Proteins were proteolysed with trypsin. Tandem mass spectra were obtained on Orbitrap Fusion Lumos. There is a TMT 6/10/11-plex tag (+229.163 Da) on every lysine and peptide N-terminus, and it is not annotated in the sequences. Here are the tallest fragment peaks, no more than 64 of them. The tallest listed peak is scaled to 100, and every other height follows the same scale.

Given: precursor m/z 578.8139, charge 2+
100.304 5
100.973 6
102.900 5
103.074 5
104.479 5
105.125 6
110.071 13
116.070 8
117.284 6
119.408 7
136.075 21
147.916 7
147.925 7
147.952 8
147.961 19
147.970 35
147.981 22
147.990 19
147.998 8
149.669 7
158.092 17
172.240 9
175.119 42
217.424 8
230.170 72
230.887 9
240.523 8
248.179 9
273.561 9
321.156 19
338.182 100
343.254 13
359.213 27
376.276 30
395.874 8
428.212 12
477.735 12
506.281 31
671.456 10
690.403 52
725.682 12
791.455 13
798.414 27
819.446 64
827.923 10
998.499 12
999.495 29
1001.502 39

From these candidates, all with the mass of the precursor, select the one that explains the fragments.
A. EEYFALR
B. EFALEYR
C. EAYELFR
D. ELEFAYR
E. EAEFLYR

EFALEYR, listed as B. b and y ions matched to peaks: 3 for A, 7 for B, 3 for C, 5 for D and 5 for E.

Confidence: 90%
Labelled peaks: 175.119 y1; 338.182 y2; 798.414 y6; 359.213 b1; 506.281 b2; 690.403 b4; 819.446 b5; 158.092 y1-NH3; 321.156 y2-NH3; 791.455 a5; 136.075 Imm-Y; 230.170 cleaved tag